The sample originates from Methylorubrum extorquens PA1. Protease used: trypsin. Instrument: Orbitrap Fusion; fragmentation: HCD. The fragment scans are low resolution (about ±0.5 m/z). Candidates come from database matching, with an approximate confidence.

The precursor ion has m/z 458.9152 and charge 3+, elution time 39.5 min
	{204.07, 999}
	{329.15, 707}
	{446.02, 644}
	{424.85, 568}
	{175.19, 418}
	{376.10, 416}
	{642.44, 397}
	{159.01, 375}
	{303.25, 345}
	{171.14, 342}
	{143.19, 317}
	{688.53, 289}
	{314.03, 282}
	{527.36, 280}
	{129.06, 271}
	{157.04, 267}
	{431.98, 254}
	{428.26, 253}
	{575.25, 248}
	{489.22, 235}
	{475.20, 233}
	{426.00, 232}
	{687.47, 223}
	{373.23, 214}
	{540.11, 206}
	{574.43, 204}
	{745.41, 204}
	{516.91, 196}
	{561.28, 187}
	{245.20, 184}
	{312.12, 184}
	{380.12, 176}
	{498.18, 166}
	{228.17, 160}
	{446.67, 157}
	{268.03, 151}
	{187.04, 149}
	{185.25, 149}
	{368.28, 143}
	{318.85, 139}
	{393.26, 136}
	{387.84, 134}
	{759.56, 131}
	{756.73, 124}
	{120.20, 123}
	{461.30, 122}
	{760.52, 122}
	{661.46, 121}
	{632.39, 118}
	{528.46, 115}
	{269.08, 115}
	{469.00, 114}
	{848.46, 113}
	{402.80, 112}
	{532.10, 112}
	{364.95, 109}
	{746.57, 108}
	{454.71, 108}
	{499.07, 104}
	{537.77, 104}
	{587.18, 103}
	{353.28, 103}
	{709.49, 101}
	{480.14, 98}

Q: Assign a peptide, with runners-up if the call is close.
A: {"HTHIMLDVVPGR": "firm"}

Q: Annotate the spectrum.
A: 120.20 -> b2^2+, 175.19 -> y1, 245.20 -> b4^2+ or b6^3+, 312.12 -> y3-NH3, 329.15 -> y3, 376.10 -> b3, 424.85 -> b7^2+, 428.26 -> y4, 461.30 -> a4, 489.22 -> b4, 527.36 -> y5, 528.46 -> y5 isotope, 642.44 -> y6, 848.46 -> b7

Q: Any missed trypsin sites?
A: Count: 0.

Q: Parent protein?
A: Acetaldehyde dehydrogenase (BK022_09705, A0A1S1P837), residues 100 to 111; it is shared, with other genes numbering 1.

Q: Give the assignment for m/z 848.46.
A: Peak m/z 848.46 -> b7: the first 7 residues (HTHIMLD), charge 1+.

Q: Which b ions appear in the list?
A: b2, b3, b4 and b7.